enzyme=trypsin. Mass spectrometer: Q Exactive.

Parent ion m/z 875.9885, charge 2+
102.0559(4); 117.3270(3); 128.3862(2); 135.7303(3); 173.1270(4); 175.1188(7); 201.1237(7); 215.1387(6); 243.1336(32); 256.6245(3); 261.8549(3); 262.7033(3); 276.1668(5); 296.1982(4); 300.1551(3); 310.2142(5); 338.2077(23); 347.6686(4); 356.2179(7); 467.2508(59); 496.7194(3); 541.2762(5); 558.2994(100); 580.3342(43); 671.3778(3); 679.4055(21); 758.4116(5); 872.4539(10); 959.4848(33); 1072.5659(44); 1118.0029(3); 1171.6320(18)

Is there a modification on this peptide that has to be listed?
Yes, it has cyclisation to pyroglutamate on the N-terminus.

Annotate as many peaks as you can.
558.2994: y5+
467.2508: b4+
1072.5659: y10+
580.3342: b5+
959.4848: y9+
243.1336: internal LE
338.2077: b3+
679.4055: b6+
1171.6320: y11+
872.4539: y8+
175.1188: y1+
356.2179: internal LLE
201.1237: internal LS
215.1387: internal LE-CO
541.2762: y5-NH3+
758.4116: y7+
276.1668: y2+
310.2142: a3+
173.1270: internal LS-CO
102.0559: imm. E
671.3778: y6+

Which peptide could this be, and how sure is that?
(pyro)-QLLELVLSNSIPANTR [very high]

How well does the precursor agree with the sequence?
The calculated m/z comes out at 875.9885, for an error of 0.0 ppm.

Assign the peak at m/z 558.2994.
At m/z 558.2994 the ion is y5+, which denotes the last 5 residues (PANTR), charge 1+.